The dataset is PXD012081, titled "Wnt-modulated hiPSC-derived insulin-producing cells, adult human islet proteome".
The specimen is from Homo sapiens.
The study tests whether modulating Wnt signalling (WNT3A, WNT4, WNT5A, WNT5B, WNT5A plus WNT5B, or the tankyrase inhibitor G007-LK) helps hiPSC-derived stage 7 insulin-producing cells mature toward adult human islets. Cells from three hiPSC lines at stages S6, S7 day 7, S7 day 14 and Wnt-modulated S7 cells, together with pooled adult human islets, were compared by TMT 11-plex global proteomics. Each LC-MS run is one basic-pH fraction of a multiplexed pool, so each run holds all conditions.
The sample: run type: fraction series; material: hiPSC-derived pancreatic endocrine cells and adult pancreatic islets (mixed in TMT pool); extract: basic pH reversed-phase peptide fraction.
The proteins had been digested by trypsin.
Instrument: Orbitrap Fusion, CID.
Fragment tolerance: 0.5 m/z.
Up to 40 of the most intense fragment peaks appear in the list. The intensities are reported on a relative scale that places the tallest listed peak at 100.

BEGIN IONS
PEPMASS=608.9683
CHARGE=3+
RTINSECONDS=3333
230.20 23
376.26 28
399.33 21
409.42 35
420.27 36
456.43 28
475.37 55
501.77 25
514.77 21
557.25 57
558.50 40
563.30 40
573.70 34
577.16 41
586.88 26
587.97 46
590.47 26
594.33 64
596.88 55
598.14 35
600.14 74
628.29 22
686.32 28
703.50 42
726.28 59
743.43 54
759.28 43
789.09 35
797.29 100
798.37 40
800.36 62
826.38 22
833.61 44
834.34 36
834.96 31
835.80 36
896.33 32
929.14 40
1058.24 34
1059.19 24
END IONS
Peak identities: 420.27 y3 +MNR | 557.25 y4 +H | 686.32 y5 +E | 800.36 y6 +N | 514.77 y8++ +VE | 563.30 b3 +[+229.1629]-YGI | 726.28 b4 +Y | 797.29 b5 +A | 399.33 b5++ | 896.33 b6 +V | 703.50 b10++ | 826.38 b12++ +MN | 456.43 y7-H2O++ | 798.37 b5 iso1
Candidate: [+229.1629]-YGIYAVENEHMNR
Estimated probability: 0.99
Alternative assignments: n/a
Modifications: a TMT 6/10/11-plex tag on the N-terminus | Chemical formula: C77[13C]4H122N21[15N]O24S | Precursor mass error: +0.2 ppm | Matched intensity: 37% | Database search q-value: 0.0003 | Order not shown by the fragments: Y1-I3, M11-N12